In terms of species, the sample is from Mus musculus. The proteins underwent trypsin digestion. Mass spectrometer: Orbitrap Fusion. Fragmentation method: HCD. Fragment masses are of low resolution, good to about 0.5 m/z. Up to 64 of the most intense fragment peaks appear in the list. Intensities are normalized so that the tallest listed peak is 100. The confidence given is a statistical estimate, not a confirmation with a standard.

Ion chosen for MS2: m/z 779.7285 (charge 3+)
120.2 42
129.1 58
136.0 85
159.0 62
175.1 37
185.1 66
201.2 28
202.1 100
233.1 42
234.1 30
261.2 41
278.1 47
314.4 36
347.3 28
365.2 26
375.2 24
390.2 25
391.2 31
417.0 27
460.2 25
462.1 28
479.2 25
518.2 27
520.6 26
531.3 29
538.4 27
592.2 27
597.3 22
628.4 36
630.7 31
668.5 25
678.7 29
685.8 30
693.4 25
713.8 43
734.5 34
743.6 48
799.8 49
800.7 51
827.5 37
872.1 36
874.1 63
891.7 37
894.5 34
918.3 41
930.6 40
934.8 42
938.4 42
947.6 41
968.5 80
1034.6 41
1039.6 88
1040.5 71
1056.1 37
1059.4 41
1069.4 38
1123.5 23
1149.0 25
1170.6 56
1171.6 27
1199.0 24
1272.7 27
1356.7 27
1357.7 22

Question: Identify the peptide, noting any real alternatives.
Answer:
#1 SNYNLFIEWMAGGSVAHLLSK (near certain)

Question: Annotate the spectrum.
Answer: imm(F) 120.2; y1-H2O 129.1; imm(Y) 136.0; imm(W) 159.0; b2 202.1; y3 347.3; b3 365.2; y12+++ 391.2; y4 460.2; b4-NH3 462.1; b4 479.2; y11++ 520.6; b5 592.2; y5 597.3; y6 668.5; y13++ 678.7; b12++ 713.8; y14++ 743.6; y15++ 799.8; y10 968.5; y11 1039.6; y11 13C 1040.5; y12 1170.6; y12 13C 1171.6; y13 1356.7; y13 13C 1357.7

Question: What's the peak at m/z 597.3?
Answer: The signal at m/z 597.3 is annotated y5: the last 5 residues (HLLSK), charge 1+.